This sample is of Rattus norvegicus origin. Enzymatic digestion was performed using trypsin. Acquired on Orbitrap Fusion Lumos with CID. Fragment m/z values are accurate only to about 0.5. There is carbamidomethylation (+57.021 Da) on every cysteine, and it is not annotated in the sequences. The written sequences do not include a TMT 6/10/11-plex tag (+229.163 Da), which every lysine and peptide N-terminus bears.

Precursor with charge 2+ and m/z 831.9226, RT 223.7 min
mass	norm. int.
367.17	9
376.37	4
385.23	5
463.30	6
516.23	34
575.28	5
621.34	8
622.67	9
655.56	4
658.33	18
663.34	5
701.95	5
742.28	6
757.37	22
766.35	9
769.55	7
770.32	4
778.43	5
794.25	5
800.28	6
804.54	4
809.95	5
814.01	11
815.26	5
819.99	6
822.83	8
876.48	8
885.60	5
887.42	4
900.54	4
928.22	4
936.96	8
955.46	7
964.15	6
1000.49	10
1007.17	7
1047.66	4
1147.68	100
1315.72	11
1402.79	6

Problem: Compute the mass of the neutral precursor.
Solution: 1661.831 Da, calculated as (m/z − 1.00728) × 2.

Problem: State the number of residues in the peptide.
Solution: The peptide is 13 residues long.

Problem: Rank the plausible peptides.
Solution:
#1 ILDQGEDFPASEL	99%

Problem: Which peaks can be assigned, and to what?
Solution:
mz,ion
516.23,y5
663.34,y6
778.43,y7
822.83,precursor-H2O^2
885.60,b6
1000.49,b7
1147.68,b8
1315.72,b10
1402.79,b11

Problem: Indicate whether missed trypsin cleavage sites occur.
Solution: Zero.